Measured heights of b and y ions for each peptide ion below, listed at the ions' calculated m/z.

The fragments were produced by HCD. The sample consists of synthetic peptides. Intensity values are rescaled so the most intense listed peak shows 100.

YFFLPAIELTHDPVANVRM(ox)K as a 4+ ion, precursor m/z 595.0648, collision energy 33
(147.11 24) "y1+"
(311.14 73) "b2+"
(450.25 5) "y3+"
(458.21 22) "b3+"
(465.76 42) "y8++"
(591.81 7) "y10++"
(602.99 100) "y16+++"
(642.33 18) "y11++"
(698.87 15) "y12++"
(734.40 26) "y6+"
(763.39 31) "y13++"
(819.94 35) "y14++"
(855.45 33) "y15++"
(903.98 75) "y16++"
(930.52 56) "y8+"
(960.52 5) "y17++"
(1045.55 6) "y9+"

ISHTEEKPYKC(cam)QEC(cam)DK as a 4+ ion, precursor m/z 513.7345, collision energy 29
(147.11 6) "y1+"
(201.12 8) "b2+"
(262.14 2) "y2+"
(338.18 4) "b3+"
(409.84 22) "y9+++"
(413.21 4) "b7++"
(420.15 2) "y6++"
(422.17 4) "y3+"
(439.23 2) "b4+"
(452.54 2) "y10+++"
(458.56 1) "b11+++"
(461.74 1) "b8++"
(484.20 5) "y7++"
(495.56 6) "y11+++"
(538.57 1) "y12+++"
(543.27 1) "b9++"
(544.26 1) "b13+++"
(565.73 6) "y8++"
(568.27 8) "b5+"
(572.25 14) "y13+++"
(614.26 76) "y9++"
(617.94 45) "y14+++"
(635.94 7) "b15+++"
(646.95 100) "y15+++"
(678.31 4) "y10++"
(697.32 10) "b6+"
(742.83 4) "y11++"
(807.35 5) "y12++"
(825.41 2) "b7+"
(839.30 7) "y6+"
(857.87 21) "y13++"
(967.40 4) "y7+"
(1130.46 1) "y8+"
(1227.51 1) "y9+"

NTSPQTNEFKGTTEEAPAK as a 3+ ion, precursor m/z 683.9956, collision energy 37
(147.11 27) "y1+"
(216.10 71) "b2+"
(218.15 18) "y2+"
(258.14 1) "y5++"
(303.13 5) "b3+"
(315.20 100) "y3+"
(386.24 30) "y4+"
(515.28 9) "y5+"
(516.27 8) "y10++"
(589.81 3) "y11++"
(629.29 2) "b6+"
(644.33 8) "y6+"
(711.35 2) "y13++"
(745.37 10) "y7+"
(761.87 8) "y14++"
(825.90 5) "y15++"
(846.42 10) "y8+"
(868.39 1) "b16++"
(874.43 12) "y16++"
(903.44 38) "y9+"
(917.94 4) "y17++"
(968.47 2) "y18++"
(1031.54 16) "y10+"
(1178.61 9) "y11+"
(1307.65 4) "y12+"
(1421.69 4) "y13+"
(1522.74 7) "y14+"

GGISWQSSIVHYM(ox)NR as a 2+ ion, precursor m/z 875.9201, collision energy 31
(175.12 56) "y1+"
(228.13 32) "b3+"
(315.17 30) "b4+"
(436.20 17) "y3+"
(599.26 60) "y4+"
(736.32 89) "y5+"
(762.36 82) "y12++"
(835.39 88) "y6+"
(948.47 15) "y7+"
(1035.50 58) "y8+"
(1122.54 100) "y9+"
(1250.59 65) "y10+"
(1436.67 12) "y11+"

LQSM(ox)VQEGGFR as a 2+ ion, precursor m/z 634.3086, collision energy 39
(175.12 100) "y1+"
(242.15 72) "b2+"
(283.14 9) "y5++"
(329.18 19) "b3+"
(379.21 14) "y3+"
(436.23 76) "y4+"
(565.27 56) "y5+"
(693.33 74) "y6+"
(792.40 79) "y7+"
(939.44 9) "y8+"
(1026.47 30) "y9+"

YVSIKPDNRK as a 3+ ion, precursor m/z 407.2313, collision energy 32
(147.11 17) "y1+"
(209.13 3) "y3++"
(263.14 6) "b2+"
(315.17 10) "y5++"
(379.22 20) "y6++"
(417.26 52) "y3+"
(479.28 16) "y8++"
(528.81 11) "y9++"
(532.28 23) "y4+"
(537.29 3) "b9++"
(629.34 100) "y5+"
(757.43 8) "y6+"

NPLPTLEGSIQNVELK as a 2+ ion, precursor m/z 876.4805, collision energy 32
(147.11 5) "y1+"
(212.10 41) "b2+"
(260.20 9) "y2+"
(325.19 67) "b3+"
(389.24 6) "y3+"
(422.24 2) "b4+"
(488.31 3) "y4+"
(523.29 2) "b5+"
(602.35 10) "y5+"
(615.34 1) "y11++"
(636.37 1) "b6+"
(665.86 1) "y12++"
(714.39 20) "y13++"
(730.41 12) "y6+"
(765.41 2) "b7+"
(770.93 4) "y14++"
(819.46 1) "y15++"
(822.44 1) "b8+"
(843.49 5) "y7+"
(909.47 1) "b9+"
(930.53 6) "y8+"
(987.55 26) "y9+"
(1116.59 21) "y10+"
(1229.67 12) "y11+"
(1264.65 2) "b12+"
(1330.72 10) "y12+"
(1427.77 100) "y13+"
(1492.76 1) "b14+"
(1540.86 5) "y14+"

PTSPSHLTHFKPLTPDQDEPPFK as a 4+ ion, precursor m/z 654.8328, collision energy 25
(147.11 14) "y1+"
(199.11 26) "b2+"
(286.14 19) "b3+"
(411.21 4) "b8++"
(430.71 9) "y7++"
(488.29 50) "y4+"
(515.61 18) "b14+++"
(536.75 100) "y9++"
(547.96 5) "b15+++"
(586.31 25) "b16+++"
(587.27 11) "y10++"
(607.28 20) "b6+"
(617.32 29) "b11++"
(617.33 29) "y5+"
(628.99 13) "b17+++"
(643.82 10) "y11++"
(667.33 25) "b18+++"
(692.34 9) "y12++"
(710.35 15) "b19+++"
(716.37 6) "y18+++"
(720.37 6) "b7+"
(722.39 15) "b13++"
(732.36 37) "y6+"
(745.38 7) "y19+++"
(772.91 53) "b14++"
(777.73 74) "y20+++"
(860.41 30) "y7+"
(878.95 10) "b16++"
(898.45 10) "y15++"
(975.44 11) "y8+"
(1072.49 17) "y9+"

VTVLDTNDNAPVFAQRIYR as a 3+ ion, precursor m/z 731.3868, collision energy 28
(175.12 4) "y1+"
(201.12 31) "b2+"
(300.19 10) "b3+"
(413.28 4) "b4+"
(477.27 2) "y7++"
(528.30 3) "b5+"
(575.33 9) "y9++"
(610.85 5) "y10++"
(629.35 1) "b6+"
(667.87 24) "y11++"
(725.38 15) "y12++"
(782.40 26) "y13++"
(832.93 50) "y14++"
(890.44 100) "y15++"
(946.98 79) "y16++"
(996.52 38) "y17++"
(1047.04 9) "y18++"

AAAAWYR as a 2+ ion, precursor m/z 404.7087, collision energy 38
(143.08 100) "b2+"
(175.12 53) "y1+"
(214.12 19) "b3+"
(338.18 30) "y2+"
(524.26 52) "y3+"
(595.30 50) "y4+"
(666.34 60) "y5+"
(737.37 13) "y6+"

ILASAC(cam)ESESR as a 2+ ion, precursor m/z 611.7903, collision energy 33
(175.12 100) "y1+"
(227.18 42) "b2+"
(262.15 8) "y2+"
(298.21 11) "b3+"
(478.23 13) "y4+"
(607.27 13) "y5+"
(767.30 14) "y6+"
(838.34 13) "y7+"
(925.37 27) "y8+"
(996.41 60) "y9+"
(1109.49 7) "y10+"

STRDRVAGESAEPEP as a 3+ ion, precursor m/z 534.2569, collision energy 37
(116.07 73) "y1+"
(189.09 1) "b2+"
(245.11 1) "y2+"
(308.66 1) "b5++"
(342.17 3) "y3+"
(345.19 1) "b3+"
(393.71 1) "b7++"
(422.23 1) "b8++"
(460.22 7) "b4+"
(486.75 9) "b9++"
(530.26 11) "b10++"
(565.78 22) "b11++"
(616.32 53) "b5+"
(630.30 100) "b12++"
(678.83 17) "b13++"
(743.35 33) "b14++"
(1059.52 1) "b10+"
(1130.55 1) "b11+"
(1259.60 1) "b12+"